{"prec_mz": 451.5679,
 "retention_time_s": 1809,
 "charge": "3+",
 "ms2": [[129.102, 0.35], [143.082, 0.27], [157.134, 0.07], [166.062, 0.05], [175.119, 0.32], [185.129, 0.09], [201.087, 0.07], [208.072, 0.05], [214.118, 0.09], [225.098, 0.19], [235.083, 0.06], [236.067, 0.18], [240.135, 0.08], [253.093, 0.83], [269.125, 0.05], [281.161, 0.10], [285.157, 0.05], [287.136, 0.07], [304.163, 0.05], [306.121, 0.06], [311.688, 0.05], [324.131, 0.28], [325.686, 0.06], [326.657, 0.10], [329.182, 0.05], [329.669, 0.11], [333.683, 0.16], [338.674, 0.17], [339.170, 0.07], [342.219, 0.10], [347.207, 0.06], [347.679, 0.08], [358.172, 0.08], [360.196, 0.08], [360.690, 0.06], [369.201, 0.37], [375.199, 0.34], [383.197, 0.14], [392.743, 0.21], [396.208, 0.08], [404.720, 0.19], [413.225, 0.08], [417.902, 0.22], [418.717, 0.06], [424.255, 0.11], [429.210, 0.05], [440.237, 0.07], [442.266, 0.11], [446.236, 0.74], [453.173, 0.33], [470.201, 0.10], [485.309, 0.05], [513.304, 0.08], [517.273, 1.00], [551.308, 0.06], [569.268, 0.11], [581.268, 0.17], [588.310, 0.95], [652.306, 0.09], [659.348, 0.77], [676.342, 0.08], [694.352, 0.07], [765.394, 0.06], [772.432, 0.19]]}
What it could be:
* DHAEKLAAAAAER (confidence 99%)
Formula: C56H93N19O20
Matched intensity: 71%
Bonds covered: 12 of 12
Source protein: Rho-associated protein kinase let-502 (LOC113493196, A0A7E5VF05)
Position in protein: 809-821
Peaks accounted for: y5 = 517.273; y6 = 588.310; b2 = 253.093; y7 = 659.348; y4 = 446.236; y3 = 375.199; b4 = 453.173; y1 = 175.119; b3 = 324.131; int AA = 143.082; a2 = 225.098; y8 = 772.432; b6-H2O 2+ = 338.674; b5 = 581.268; b7 2+ = 383.197; int AEKL = 442.266; int LA = 185.129; int AAA = 214.118; b6-H2O = 676.342; y3-NH3 = 358.172; b6 2+ = 347.679; y12 3+ = 413.225; y2-NH3 = 287.136; int LA-CO = 157.134; int AE = 201.087; b6 = 694.352; b6-NH3 2+ = 339.170; b7 = 765.394; b3-H2O = 306.121; b2-H2O = 235.083; b8 2+ = 418.717; y2 = 304.163; int AAAA = 285.157; y4-NH3 = 429.210; int AEK = 329.182

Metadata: Taxon: Trichoplusia ni. Experimental condition: strain: High Five cells; material: purified recombinant human UBR4/KCMF1/CALM1 complex with copurified insect proteins; extract: HisTrap affinity and size-exclusion purification. Enzyme used for proteolysis: Asp-N. Peptides were fragmented with HCD and the spectra were recorded on Orbitrap Exploris 480.